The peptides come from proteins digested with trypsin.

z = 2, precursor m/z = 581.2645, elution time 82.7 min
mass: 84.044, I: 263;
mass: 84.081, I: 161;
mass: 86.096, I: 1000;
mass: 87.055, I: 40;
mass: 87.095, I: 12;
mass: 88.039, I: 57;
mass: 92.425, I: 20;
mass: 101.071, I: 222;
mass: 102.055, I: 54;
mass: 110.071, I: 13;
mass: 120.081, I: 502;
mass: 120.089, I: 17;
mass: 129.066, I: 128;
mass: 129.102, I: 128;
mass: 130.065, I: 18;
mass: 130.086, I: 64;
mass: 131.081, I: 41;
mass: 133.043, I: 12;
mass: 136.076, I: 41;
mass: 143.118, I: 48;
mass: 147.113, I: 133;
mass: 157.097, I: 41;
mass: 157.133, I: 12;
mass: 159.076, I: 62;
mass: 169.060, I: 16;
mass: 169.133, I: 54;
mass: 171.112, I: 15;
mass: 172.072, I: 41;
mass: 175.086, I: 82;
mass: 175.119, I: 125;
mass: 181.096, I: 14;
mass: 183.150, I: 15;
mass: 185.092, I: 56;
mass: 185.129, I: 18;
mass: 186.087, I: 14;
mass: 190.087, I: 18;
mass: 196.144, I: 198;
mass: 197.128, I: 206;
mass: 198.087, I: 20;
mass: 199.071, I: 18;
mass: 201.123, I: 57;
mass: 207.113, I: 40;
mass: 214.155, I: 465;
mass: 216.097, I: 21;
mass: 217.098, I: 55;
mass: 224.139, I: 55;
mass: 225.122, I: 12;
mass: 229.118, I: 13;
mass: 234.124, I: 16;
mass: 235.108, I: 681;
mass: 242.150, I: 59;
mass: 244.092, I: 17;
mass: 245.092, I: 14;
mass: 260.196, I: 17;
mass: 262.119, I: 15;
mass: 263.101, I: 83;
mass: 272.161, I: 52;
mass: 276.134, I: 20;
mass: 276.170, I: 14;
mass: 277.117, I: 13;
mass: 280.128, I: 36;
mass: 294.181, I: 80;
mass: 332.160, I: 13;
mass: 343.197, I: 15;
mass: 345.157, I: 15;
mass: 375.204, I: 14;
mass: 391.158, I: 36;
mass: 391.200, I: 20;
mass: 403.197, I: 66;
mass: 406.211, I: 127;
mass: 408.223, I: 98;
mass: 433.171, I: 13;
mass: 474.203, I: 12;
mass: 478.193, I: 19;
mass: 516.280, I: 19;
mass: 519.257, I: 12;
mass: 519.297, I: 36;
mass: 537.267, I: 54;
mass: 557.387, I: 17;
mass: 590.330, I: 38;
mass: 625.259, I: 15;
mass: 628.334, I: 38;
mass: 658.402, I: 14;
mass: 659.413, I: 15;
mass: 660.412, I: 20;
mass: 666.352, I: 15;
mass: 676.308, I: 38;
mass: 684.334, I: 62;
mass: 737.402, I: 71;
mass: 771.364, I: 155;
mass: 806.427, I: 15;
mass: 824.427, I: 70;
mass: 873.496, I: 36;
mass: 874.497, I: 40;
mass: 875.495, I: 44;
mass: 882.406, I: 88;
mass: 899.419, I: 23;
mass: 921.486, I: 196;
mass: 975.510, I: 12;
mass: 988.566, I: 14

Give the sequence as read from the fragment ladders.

Precursor m/z 581.2645 at 2+ works out to 1160.514 Da neutral mass.

y series from the C-terminal end, starting value H2O + H+ (19.018):
y1 147.113: +128.095 = K
y2 294.181: +147.068 = F
y3 408.223: +114.042 = N
y4 537.267: +129.044 = E
y5 684.334: +147.067 = F
y6 771.364: +87.030 = S
y7 899.419: +128.055 = Q
Intact peptide (MH+) less the final y ion: 262.10 = a gap that fits D + F (order open)

Starting from a proton (1.007), the b series reads from the N-terminus:
b2 263.101: +262.094 = a gap that fits D + F, or M + M (order open)
b3 391.158: +128.057 = Q
b4 478.193: +87.035 = S
b5 625.259: +147.066 = F

These singly charged ions give only part of the sequence: (262.094 Da)QSFENFK.

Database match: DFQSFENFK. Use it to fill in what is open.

Gap 262.094 -> DF (262.095)
The whole peptide comes to 1160.514 Da, against 1160.514 measured.

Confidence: 99%
Labelled peaks:
  147.113 y1 +K
  294.181 y2 +F
  408.223 y3 +N
  537.267 y4 +E
  684.334 y5 +F
  771.364 y6 +S
  899.419 y7 +Q
  263.101 b2 +DF
  391.158 b3 +Q
  478.193 b4 +S
  625.259 b5 +F
  129.102 y1-18
  130.086 y1-17
  276.170 y2-18
  391.200 y3-17
  519.257 y4-18
  882.406 y7-17
  245.092 b2-18
  88.039 a1
  235.108 a2
  84.044 E-18 immonium
  84.081 K-17 immonium
  87.055 N immonium
  101.071 Q immonium
  102.055 E immonium
  120.081 F immonium
Likely also present: QIPSFAIC(cam)VK, charge 2, m/z 581.82; its peaks: b2 242.150, y3 406.211, y4 519.297, y5 590.330, y6 737.402, y7 824.427, y8 921.486